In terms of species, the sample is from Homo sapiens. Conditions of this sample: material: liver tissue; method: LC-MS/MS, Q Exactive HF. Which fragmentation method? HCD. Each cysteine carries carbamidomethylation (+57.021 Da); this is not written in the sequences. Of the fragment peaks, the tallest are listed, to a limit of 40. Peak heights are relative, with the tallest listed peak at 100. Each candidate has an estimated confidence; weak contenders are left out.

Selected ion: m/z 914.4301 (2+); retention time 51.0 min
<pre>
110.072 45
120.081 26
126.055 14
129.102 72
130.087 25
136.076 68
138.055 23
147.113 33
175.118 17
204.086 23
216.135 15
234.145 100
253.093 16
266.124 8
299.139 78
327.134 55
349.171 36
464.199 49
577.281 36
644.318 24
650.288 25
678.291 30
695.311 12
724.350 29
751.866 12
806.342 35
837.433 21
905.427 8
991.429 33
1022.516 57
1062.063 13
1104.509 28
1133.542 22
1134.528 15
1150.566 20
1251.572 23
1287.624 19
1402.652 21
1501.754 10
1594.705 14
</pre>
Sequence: YYVDHQGQLFLDDSK
P(correct): 99%
Chemical formula: C83H118N20O27 | Calculated mass: 1826.8475 Da | Share of listed intensity explained: 88% | From protein: UPF0598 protein C8orf82 (C8orf82, Q6P1X6) | Organism: Homo sapiens | Precursor neutral mass: 1826.846 Da | Stretches of unproven order: G7-Q8
Annotated peaks: 110.07: Imm-H | 120.08: Imm-F | 129.10: y1-H2O | 130.09: y1-NH3 | 136.08: Imm-Y | 147.11: y1 | 216.14: y2-H2O | 234.15: y2 | 253.09: internal DH | 266.12: internal HQ | 299.14: a2 | 327.13: b2 | 349.17: y3 | 464.20: y4 | 577.28: y5 | 644.32: y11^2+ | 650.29: a5 | 678.29: b5 | 724.35: y6 | 806.34: b6 | 837.43: y7 | 905.43: parent-H2O^2+ | 991.43: b8 | 1022.52: y9 | 1104.51: b9 | 1133.54: y10-NH3 | 1150.57: y10 | 1251.57: b10 | 1287.62: y11 | 1402.65: y12 | 1594.71: b13